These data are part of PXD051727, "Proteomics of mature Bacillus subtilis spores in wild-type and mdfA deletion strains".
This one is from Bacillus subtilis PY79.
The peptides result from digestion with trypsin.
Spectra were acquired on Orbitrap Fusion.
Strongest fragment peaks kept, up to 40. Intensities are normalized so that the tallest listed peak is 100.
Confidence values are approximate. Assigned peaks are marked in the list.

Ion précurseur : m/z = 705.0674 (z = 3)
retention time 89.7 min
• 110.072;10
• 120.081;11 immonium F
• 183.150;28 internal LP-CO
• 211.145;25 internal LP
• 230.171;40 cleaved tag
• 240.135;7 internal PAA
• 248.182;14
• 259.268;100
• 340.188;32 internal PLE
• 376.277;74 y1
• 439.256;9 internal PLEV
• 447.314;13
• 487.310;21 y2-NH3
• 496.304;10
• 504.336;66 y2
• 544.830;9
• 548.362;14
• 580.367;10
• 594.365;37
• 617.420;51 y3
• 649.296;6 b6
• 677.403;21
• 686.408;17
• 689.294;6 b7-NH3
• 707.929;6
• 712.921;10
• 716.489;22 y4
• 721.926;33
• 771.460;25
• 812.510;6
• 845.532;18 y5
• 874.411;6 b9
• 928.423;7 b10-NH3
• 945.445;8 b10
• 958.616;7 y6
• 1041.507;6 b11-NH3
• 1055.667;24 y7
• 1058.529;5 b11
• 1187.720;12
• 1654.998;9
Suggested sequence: TTNFNAGPAALPLEVLQK[TMT6plex]
Chance of being right: 0.99
Also possible: none close
Modified residues: a TMT 6/10/11-plex tag on K18
Monoisotopic mass: 2112.1782 Da
Share of listed intensity explained: 57%
Bonds covered: 10 of 17
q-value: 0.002
Protein match: Phosphoserine aminotransferase (serC, P80862)
Observed mass: 2112.180 Da
Order not fixed by the main ion series: T1-A6, G7-A9